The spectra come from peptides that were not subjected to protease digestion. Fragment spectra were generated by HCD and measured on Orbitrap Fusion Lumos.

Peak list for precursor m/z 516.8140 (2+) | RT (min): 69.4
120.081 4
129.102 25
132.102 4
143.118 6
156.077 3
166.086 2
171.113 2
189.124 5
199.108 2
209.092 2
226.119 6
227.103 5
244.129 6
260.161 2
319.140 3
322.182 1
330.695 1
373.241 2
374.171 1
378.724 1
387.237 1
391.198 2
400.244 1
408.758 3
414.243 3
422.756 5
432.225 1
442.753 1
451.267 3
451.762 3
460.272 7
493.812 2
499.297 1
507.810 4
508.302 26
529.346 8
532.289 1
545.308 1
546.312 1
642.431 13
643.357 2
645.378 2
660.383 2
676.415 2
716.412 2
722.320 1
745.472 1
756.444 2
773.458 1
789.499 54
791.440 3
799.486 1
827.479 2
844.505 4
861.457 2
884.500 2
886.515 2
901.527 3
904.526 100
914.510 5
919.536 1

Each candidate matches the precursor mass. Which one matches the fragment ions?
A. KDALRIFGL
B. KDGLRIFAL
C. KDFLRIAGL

Option C, KDFLRIAGL. Looking at matched b and y ions, we get 9 for A, 7 for B and 17 for C.

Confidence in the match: 99%
Fragment annotation:
y1	132.102
y2	189.124
y3	260.161
y4	373.241
y5	529.346
y6	642.431
y7	789.499
y8	904.526
b2	244.129
b3	391.198
b5	660.383
b5^2	330.695
b6^2	387.237
b7	844.505
b7^2	422.756
b8	901.527
b8^2	451.267
y2-H2O	171.113
y8-H2O	886.515
b2-H2O	226.119
b2-NH3	227.103
b3-NH3	374.171
b5-NH3	643.357
b5-NH3^2	322.182
b6-NH3	756.444
b6-NH3^2	378.724
b7-NH3	827.479
b7-NH3^2	414.243
b8-NH3	884.500
b8-NH3^2	442.753
precursor-H2O^2	507.810
precursor-NH3^2	508.302
int. DFLR	532.289
immonium F	120.081